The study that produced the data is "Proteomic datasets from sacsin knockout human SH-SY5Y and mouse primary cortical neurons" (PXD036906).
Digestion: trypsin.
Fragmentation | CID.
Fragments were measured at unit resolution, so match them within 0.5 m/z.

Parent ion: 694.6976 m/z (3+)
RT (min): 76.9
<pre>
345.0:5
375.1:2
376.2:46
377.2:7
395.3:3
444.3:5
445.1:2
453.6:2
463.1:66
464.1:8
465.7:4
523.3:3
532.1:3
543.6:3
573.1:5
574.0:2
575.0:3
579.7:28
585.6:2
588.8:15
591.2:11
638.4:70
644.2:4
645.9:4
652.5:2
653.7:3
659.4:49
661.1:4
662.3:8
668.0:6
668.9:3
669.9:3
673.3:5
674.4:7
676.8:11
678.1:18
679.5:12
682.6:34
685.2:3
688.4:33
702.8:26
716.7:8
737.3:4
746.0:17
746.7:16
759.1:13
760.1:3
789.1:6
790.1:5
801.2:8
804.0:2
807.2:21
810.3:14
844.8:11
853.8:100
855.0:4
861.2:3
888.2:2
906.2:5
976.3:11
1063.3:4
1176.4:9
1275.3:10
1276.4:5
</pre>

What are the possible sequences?
(+229.16)-EESLAGC(+57.02)SLVESQSK(+229.16)
Reliability: 99%

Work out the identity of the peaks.
- y(1), 376.2
- y(1) M+1, 377.2
- y(6)^2, 453.6
- y(2), 463.1
- y(2) M+1, 464.1
- b(8)^2, 532.1
- y(3)-18, 573.1
- b(3), 575.0
- b(9)-18^2, 579.7
- b(9)^2, 588.8
- y(3), 591.2
- b(10)^2, 638.4
- y(4)-17, 661.1
- y(10)^2, 662.3
- y(4), 678.1
- b(11)^2, 702.8
- b(12)^2, 746.7
- b(5), 759.1
- b(5) M+1, 760.1
- b(13)-18^2, 801.2
- y(5), 807.2
- b(13)^2, 810.3
- b(14)-18^2, 844.8
- b(14)^2, 853.8
- y(6), 906.2
- b(7), 976.3
- b(8), 1063.3
- b(9), 1176.4
- b(10), 1275.3
- b(10) M+1, 1276.4

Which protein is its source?
Immunoglobulin superfamily containing leucine-rich repeat protein 2 (Islr2, Q5RKR3), residues 693 to 707.